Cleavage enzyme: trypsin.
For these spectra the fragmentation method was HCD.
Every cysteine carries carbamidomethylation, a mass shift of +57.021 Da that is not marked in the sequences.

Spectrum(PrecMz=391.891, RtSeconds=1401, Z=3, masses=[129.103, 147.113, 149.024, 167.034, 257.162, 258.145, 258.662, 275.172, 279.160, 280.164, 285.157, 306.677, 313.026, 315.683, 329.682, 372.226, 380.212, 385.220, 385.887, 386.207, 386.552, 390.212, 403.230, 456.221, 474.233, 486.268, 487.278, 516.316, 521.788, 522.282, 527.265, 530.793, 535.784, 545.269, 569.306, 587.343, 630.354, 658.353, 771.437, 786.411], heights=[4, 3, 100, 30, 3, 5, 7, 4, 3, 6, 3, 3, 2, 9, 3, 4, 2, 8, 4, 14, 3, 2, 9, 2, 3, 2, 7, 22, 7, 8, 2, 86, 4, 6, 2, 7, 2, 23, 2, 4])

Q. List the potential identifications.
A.
#1 LSRETALQQK (confidence 0.99)

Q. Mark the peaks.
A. 147.113 y1 +K, 275.172 y2 +Q, 403.230 y3 +Q, 516.316 y4 +L, 258.662 y4^2, 487.278 y8^2, 530.793 y9^2 +S, 486.268 b4, 658.353 b6 +TA, 329.682 b6^2, 771.437 b7 +L, 129.103 y1-18, 257.162 y2-18, 258.145 y2-17, 385.220 y3-18, 386.207 y3-17, 521.788 y9-18^2, 522.282 y9-17^2, 569.306 b5-18, 285.157 b5-18^2, 630.354 a6, 385.887 precursor-18^3, 474.233 SRET internal

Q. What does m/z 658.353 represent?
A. At m/z 658.353 the ion is b6, which denotes the first 6 residues (LSRETA), charge 1+.